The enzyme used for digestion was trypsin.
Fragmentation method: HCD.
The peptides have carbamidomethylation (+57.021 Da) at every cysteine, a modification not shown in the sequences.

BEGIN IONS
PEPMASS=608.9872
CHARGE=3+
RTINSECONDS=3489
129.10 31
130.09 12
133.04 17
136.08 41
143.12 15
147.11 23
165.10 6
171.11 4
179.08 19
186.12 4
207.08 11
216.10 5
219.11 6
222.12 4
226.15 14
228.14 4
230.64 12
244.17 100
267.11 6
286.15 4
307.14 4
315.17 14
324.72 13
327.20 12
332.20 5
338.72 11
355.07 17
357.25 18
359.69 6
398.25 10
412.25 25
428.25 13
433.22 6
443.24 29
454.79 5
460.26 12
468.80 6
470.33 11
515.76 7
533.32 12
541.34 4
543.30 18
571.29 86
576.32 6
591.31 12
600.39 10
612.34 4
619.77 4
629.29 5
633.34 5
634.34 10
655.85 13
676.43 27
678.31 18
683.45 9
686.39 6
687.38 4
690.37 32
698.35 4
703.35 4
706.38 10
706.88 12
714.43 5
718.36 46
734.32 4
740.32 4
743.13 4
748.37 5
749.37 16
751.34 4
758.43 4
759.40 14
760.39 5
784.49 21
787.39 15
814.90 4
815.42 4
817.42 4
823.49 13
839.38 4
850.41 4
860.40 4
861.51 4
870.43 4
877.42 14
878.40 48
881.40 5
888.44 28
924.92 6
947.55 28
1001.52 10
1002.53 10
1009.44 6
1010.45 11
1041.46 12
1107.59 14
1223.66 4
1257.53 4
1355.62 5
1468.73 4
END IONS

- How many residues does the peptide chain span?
  It has 15 residues.

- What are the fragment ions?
  147.11: y1; 244.17: y2; 357.25: y3; 470.33: y4; 683.45: y6; 784.49: y7; 947.55: y8; 1107.59: y9; 228.14: b2; 443.24: b4; 222.12: b4++; 571.29: b5; 286.15: b5++; 718.36: b6; 359.69: b6++; 878.40: b7; 1041.46: b8; 1355.62: b11; 678.31: b11++; 129.10: y1-H2O; 130.09: y1-NH3; 226.15: y2-H2O; 619.77: b10-H2O++; 543.30: a5; 216.10: int(SQ); 315.17: int(TNV); 327.20: int(NVL); 428.25: int(TNVL); 133.04: imm(C(cam)); 136.08: imm(Y)

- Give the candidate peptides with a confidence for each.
  RASQQFCYTNVLIPK
Certainty: almost certain
Close rivals: none

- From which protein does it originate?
  Nuclear envelope integral membrane protein 1 (NEMP1, O14524), residues 61 to 75.

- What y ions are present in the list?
  y1, y2, y3, y4, y6, y7, y8 and y9.